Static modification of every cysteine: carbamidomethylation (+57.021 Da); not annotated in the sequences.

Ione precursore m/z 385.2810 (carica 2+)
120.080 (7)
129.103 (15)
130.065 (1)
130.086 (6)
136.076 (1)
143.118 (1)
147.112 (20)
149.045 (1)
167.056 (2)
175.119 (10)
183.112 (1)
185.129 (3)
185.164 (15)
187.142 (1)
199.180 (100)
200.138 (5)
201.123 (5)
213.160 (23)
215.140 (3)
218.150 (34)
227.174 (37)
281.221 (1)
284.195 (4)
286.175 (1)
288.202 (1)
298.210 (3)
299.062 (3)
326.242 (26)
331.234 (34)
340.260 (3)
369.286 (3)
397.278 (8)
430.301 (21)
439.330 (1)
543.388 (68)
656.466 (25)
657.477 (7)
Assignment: LLLVLAK, low; else ILLVIAK, low
Neutral mass: 768.547 Da
Peak annotations (best match): a2 199.180, y5 543.388, b2 227.174, y3 331.234, y2 218.150, internal LLV 326.242, y6 656.466, internal LV 213.160, y4 430.301, y1 147.112, internal LV-CO 185.164, y1-H2O 129.103, internal LVLA 397.278, y1-NH3 130.086, y2-H2O 200.138, y2-NH3 201.123, internal VLA 284.195, internal LA 185.129, b3 340.260, b4 439.330

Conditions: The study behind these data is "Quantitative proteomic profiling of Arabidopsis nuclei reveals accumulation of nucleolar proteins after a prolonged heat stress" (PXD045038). Material from Arabidopsis thaliana was analysed. Conditions of this sample: strain: Col-0; material: seedling nuclei; time: 15-day-old seedlings; medium: MS medium with 1% sucrose; extract: nuclear protein extract. Protease used: trypsin. For these measurements the instrument was Q Exactive Plus.